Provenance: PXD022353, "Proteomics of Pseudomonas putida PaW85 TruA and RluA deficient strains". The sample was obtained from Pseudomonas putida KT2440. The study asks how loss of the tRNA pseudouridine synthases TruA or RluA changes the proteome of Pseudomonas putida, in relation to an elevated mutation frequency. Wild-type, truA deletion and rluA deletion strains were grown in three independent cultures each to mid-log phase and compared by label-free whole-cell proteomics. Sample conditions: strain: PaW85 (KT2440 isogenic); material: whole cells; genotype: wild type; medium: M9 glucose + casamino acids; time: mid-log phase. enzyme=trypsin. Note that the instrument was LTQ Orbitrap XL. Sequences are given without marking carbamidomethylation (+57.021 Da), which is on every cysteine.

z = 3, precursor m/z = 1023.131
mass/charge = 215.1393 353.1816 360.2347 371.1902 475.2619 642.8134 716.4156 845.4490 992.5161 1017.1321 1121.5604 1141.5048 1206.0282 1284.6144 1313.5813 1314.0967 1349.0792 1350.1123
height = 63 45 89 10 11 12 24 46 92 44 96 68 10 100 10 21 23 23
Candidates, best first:
- EIQATDKPSYDEDSGFYEFEQLDGKR (confidence 90%)
Theoretical neutral mass: 3066.3731 Da
Protein: Lipoprotein (PP_2121, Q88L16)
Location: 34-59
Stretches of unproven order: E1-Q3, T5-K7, P8-F16, Q21-L22, G24-R26
Annotation:
360.2347 y3+
475.2619 y4+
716.4156 y6+
845.4490 y7+
992.5161 y8+
1121.5604 y9+
1284.6144 y10+
642.8134 y10++
1141.5048 y19++
1313.5813 y22++
1349.0792 y23++
371.1902 b3+
353.1816 b3-H2O+
215.1393 a2+
1017.1321 precursor-H2O+++